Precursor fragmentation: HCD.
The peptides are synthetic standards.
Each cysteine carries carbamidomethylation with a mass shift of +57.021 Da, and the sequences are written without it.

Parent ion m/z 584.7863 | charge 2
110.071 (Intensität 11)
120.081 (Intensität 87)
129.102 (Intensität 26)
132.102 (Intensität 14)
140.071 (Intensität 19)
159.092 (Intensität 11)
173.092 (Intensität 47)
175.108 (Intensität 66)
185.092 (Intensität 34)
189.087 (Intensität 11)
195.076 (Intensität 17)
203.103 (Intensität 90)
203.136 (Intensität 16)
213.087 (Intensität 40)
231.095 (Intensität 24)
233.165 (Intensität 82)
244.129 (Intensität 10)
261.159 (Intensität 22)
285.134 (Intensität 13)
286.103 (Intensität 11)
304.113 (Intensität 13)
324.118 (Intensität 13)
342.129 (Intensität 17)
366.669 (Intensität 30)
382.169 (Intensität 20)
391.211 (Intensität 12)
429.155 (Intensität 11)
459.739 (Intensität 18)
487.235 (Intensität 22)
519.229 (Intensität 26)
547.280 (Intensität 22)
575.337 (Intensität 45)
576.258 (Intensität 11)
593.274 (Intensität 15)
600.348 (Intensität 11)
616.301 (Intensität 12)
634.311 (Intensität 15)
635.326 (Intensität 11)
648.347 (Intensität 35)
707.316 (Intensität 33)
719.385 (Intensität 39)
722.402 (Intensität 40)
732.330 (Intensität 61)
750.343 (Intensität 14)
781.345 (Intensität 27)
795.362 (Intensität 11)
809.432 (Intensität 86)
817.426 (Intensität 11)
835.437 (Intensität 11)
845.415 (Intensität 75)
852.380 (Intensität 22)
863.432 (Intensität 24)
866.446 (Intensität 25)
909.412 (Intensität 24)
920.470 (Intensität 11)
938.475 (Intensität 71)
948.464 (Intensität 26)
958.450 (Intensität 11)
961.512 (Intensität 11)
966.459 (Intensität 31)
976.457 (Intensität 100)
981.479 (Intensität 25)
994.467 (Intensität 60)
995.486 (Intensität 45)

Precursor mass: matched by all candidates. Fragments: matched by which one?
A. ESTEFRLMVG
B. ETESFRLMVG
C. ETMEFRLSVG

Option: B; peptide: ETESFRLMVG. Tally of matched b and y ions: 7 for A, 10 for B and 5 for C.

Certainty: confident, 99%
Labelled peaks:
175.108	y2 +VG
575.337	y5 +RLM
722.402	y6 +F
809.432	y7 +S
938.475	y8 +E
231.095	b2 +ET
750.343	b6
863.432	b7 +L
994.467	b8 +M
547.280	b9(2+) +V
920.470	y8-H2O
213.087	b2-H2O
342.129	b3-H2O
429.155	b4-H2O
732.330	b6-H2O
366.669	b6-H2O(2+)
845.415	b7-H2O
976.457	b8-H2O
203.103	a2
835.437	a7
391.211	int(SFR)
120.081	immonium F